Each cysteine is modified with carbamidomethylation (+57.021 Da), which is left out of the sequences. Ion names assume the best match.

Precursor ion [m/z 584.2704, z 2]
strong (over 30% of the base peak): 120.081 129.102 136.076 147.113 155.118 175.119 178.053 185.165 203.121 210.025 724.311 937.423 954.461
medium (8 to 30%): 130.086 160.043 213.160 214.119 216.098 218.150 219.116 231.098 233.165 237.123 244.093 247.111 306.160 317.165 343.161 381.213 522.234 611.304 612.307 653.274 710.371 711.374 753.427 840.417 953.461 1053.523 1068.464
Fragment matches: y(1) (175.12); y(2) (306.16); y(4) (522.23); y(5) (653.27); y(6) (724.31); y(9) (937.42); y(10) (1068.46); a(2) (203.12); int GGV (214.12)
Suggested sequence: VMGGVAMSEMR
ID confidence: 99%
Calculated mass: 1166.5246 Da
Backbone bonds with an ion: 7 of 10
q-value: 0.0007
Organism: Homo sapiens
Precursor neutral mass: 1166.526 Da
Termini: one end was not made by the enzyme

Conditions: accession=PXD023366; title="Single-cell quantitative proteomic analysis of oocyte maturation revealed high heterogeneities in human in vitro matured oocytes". The sample was taken from Homo sapiens. Protease: trypsin. Spectra were acquired by HCD fragmentation; the instrument was Q Exactive HF.